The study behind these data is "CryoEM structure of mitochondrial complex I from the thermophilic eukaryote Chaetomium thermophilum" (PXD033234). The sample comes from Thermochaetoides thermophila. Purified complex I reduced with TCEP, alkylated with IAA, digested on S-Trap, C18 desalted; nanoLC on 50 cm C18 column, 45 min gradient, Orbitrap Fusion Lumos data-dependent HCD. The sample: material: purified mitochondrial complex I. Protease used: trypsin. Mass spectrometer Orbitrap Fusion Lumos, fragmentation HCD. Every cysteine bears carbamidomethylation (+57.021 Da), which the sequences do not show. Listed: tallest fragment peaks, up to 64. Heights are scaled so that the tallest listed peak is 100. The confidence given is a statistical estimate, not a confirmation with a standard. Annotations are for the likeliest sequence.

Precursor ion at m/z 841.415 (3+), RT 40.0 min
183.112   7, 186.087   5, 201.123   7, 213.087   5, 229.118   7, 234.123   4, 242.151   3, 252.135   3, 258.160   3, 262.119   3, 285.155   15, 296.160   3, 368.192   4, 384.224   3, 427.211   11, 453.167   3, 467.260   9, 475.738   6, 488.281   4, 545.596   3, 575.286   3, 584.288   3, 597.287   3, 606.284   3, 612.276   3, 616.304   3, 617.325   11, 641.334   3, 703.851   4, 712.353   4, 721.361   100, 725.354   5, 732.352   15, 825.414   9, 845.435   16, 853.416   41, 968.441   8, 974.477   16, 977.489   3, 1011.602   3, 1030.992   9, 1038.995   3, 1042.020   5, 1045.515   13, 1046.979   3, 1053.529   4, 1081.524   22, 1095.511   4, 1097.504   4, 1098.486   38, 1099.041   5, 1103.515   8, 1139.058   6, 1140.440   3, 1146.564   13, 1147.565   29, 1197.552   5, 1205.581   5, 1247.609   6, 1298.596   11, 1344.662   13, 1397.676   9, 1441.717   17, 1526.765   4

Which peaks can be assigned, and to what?
721.361 [y13^2], 1147.565 [y20^2], 1081.524 [b9], 1441.717 [y13], 974.477 [y8], 845.435 [y7], 732.352 [y6], 1344.662 [y12], 1146.564 [y10], 1045.515 [y9], 617.325 [y5], 229.118 [b2], 201.123 [a2], 1247.609 [y11], 1139.058 [y20-NH3^2], 1099.041 [y19^2], 213.087 [DP internal], 725.354 [PDENRL internal], 488.281 [y4], 1053.529 [a9], 712.353 [y13-H2O^2], 296.160 [PPT internal], 612.276 [PDENR internal], 597.287 [PPTTAE internal], 242.151 [LQ internal]

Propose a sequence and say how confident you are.
IDPDENRLQPPTTAEIDELAER
Chance of being right: 0.98
Close rivals: none